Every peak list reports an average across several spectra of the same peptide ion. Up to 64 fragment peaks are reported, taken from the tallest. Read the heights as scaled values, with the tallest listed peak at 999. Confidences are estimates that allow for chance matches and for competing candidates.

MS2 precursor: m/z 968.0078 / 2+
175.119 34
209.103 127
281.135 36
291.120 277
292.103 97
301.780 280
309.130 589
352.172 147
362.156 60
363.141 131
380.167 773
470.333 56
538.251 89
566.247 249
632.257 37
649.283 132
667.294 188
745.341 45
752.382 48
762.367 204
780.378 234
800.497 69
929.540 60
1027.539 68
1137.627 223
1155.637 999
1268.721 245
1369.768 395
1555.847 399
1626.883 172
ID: GNHAWTLPEESSRPIIK
Posterior probability: 0.99
Alternatives: n/a
PTMs: none | Formula: C86H135N25O26 | Calculated mass: 1934.0010 Da | Bonds covered: 8 of 16 | Order not shown by the fragments: G1-H3, P8-E9, S11-R13, P14-K17
Assigned peaks:
175.119 34 ?
209.103 127 HA internal
281.135 36 a3
291.120 277 b3-H2O
292.103 97 b3-NH3
301.780 280 ?
309.130 589 b3
352.172 147 a4
362.156 60 b4-H2O
363.141 131 b4-NH3
380.167 773 b4
470.333 56 y4
538.251 89 a5
566.247 249 b5
632.257 37 ?
649.283 132 b6-H2O
667.294 188 b6
745.341 45 ?
752.382 48 a7
762.367 204 b7-H2O
780.378 234 b7
800.497 69 y7
929.540 60 y8
1027.539 68 ?
1137.627 223 y10-H2O
1155.637 999 y10
1268.721 245 y11
1369.768 395 y12
1555.847 399 y13
1626.883 172 y14

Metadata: In terms of species, the sample is from Escherichia coli. Frag. method: HCD.